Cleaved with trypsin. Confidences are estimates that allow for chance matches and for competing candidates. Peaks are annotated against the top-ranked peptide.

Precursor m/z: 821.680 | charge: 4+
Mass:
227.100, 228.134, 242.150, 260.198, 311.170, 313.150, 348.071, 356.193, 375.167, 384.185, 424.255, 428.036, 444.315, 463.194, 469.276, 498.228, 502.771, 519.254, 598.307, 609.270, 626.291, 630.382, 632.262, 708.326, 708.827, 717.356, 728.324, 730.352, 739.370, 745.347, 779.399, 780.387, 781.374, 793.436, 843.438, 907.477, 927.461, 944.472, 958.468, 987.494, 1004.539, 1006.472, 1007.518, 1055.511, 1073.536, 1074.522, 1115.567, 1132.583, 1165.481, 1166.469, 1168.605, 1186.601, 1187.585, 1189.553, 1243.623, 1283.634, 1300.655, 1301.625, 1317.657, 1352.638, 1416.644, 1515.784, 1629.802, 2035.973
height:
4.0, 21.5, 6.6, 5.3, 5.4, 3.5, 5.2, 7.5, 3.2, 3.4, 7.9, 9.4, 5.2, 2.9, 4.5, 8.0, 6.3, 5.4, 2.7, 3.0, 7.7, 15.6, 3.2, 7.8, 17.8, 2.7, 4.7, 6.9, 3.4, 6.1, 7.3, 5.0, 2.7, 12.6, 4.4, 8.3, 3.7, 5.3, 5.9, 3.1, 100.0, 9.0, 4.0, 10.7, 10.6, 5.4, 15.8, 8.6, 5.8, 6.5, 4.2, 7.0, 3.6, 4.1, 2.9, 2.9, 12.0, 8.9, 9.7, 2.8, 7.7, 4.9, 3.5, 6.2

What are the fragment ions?
228.134 is b2; 242.150 is internal-LQ; 260.198 is y2; 311.170 is b3-H2O; 313.150 is internal-GGPT; 356.193 is internal-GGLQ; 375.167 is internal-C[Carbamidomethyl]LT; 384.185 is internal-PTGQ; 424.255 is b4-H2O; 444.315 is y4; 502.771 is y9(2+); 630.382 is y6; 632.262 is internal-PNYGEA; 730.352 is b6; 793.436 is y7; 843.438 is b7; 907.477 is y8; 927.461 is b8-NH3; 944.472 is b8; 987.494 is y9-NH3; 1004.539 is y9; 1055.511 is b9-H2O; 1073.536 is b9; 1115.567 is y10-NH3; 1132.583 is y10; 1168.605 is b10-H2O; 1186.601 is b10; 1243.623 is b11; 1283.634 is b12-NH3; 1300.655 is b12; 1317.657 is y12; 1515.784 is y14; 1629.802 is y16

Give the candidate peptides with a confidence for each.
NITLQC[Carbamidomethyl]LTEIGGLQIGGPTGQQPNYGEALIK (near certain, 99%)

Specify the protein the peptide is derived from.
Importin N-terminal domain-containing protein (SMACR_02502, A0A8S8ZG42), residues 242 to 272.